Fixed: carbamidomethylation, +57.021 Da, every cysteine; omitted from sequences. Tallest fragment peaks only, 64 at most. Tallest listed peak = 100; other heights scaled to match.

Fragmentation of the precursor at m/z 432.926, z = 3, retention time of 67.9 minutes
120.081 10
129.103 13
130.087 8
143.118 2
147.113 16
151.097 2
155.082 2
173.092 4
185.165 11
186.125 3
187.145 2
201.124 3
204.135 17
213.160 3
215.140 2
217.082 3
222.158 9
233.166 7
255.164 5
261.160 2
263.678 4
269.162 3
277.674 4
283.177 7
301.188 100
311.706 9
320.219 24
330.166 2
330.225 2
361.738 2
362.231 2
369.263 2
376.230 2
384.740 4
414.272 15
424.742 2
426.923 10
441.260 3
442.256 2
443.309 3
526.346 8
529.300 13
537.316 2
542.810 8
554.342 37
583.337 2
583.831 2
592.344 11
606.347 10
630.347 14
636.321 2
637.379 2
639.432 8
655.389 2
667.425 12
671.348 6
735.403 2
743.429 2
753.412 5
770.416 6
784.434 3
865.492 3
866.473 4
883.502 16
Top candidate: LVRGQLTDIPGK (near certain)
Formula: C57H101N17O17; Monoisotopic mass: 1295.7561 Da; Backbone bonds with an ion: 10 of 11; Organism: Mus musculus; Residues whose order the peaks leave open: G4-Q5
Ions assigned: 129.10 y(1)-H2O | 130.09 y(1)-NH3 | 147.11 y(1) | 151.10 y(3)++ | 155.08 internal PG | 185.17 a(2) | 186.13 y(2)-H2O | 187.15 internal LT-CO | 204.14 y(2) | 213.16 b(2) | 215.14 internal LT | 217.08 internal TD | 269.16 b(5)-NH3++ | 277.67 b(5)++ | 283.18 y(3)-H2O | 301.19 y(3) | 330.17 internal LTD | 369.26 b(3) | 376.23 b(7)-NH3++ | 384.74 b(7)++ | 414.27 y(4) | 426.92 parent-H2O+++ | 441.26 internal VRGQ | 442.26 b(8)++ | 526.35 a(5) | 529.30 y(5) | 537.32 b(5)-NH3 | 542.81 y(10)++ | 554.34 b(5) | 583.34 y(11)-H2O++ | 583.83 y(11)-NH3++ | 592.34 y(11)++ | 630.35 y(6) | 639.43 a(6) | 667.43 b(6) | 743.43 y(7) | 865.49 b(8)-H2O | 866.47 b(8)-NH3 | 883.50 b(8)

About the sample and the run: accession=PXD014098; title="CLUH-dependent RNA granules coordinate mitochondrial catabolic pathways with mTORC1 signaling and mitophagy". Material from Mus musculus was analysed. Sample details: material: primary hepatocytes; genotype: liver-specific Cluh knockout. The proteins had been digested by trypsin. Instrument: Q Exactive; fragmentation: HCD.